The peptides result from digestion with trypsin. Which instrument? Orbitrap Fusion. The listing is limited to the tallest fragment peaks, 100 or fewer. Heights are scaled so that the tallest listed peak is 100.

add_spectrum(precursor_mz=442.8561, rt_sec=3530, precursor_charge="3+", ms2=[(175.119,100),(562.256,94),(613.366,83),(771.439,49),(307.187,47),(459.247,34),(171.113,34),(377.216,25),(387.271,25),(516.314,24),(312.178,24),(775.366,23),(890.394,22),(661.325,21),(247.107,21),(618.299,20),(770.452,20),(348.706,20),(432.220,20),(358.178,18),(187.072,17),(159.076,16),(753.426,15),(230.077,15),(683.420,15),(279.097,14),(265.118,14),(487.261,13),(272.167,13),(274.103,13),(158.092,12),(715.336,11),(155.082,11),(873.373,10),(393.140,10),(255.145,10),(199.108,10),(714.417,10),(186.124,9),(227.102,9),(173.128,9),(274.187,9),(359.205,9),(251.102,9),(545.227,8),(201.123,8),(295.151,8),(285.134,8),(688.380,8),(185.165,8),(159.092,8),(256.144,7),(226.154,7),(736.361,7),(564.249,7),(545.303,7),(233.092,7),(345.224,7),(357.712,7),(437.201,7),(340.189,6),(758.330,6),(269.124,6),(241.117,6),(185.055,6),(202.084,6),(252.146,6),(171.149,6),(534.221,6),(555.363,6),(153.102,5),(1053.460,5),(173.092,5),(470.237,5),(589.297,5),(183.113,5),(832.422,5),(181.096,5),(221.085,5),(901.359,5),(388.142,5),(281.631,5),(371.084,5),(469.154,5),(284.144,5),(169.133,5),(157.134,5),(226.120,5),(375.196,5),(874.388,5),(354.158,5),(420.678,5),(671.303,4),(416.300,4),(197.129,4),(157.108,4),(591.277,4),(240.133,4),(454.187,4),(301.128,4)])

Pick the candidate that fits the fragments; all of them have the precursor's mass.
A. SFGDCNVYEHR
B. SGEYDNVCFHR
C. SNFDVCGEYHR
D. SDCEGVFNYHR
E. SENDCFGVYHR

Result: B, SGEYDNVCFHR.

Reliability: 0.99
Assignments:
175.119 y1
312.178 y2
459.247 y3
562.256 y4
281.631 y4(2+)
661.325 y5
775.366 y6
890.394 y7
1053.460 y8
274.103 b3
157.108 y1-H2O
158.092 y1-NH3
295.151 y2-NH3
545.227 y4-NH3
873.373 y7-NH3
388.142 internal CFH
393.140 internal YDN